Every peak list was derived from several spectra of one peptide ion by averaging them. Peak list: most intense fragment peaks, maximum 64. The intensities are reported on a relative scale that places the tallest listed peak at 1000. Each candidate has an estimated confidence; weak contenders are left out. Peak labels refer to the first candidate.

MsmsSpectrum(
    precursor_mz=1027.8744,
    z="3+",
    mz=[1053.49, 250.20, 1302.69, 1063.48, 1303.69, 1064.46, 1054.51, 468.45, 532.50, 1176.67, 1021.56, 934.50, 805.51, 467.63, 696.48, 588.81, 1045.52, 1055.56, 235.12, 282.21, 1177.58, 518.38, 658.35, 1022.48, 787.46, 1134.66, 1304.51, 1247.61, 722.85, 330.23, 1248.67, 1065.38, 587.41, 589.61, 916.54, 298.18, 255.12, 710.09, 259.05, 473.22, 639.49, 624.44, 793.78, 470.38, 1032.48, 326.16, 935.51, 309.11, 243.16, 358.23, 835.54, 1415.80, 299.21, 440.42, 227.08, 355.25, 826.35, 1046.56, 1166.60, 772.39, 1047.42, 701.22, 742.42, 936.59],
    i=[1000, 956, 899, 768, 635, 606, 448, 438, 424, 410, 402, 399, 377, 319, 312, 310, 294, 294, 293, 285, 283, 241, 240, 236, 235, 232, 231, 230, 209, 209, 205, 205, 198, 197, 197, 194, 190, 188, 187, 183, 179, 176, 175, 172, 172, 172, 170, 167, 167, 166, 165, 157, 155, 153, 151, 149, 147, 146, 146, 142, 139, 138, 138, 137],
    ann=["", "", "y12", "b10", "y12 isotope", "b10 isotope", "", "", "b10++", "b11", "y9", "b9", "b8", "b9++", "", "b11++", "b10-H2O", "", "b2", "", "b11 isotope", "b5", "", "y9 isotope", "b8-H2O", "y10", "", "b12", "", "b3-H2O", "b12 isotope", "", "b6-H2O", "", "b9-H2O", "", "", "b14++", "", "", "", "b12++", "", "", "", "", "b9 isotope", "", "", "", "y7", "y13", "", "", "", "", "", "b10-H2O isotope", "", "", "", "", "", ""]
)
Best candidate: HPLAVSSLEELANGTFLPAIGEIDEL(+6)DPK - near certain
PTMs: a heavy SILAC label on L26; Molecular formula: C132[13C]6H219N33O46; Calculated monoisotopic mass: 3080.6013 Da; Matched intensity: 52%

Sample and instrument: organism=Escherichia coli. Peptides were fragmented with HCD. Fragment tolerance: 0.5 m/z.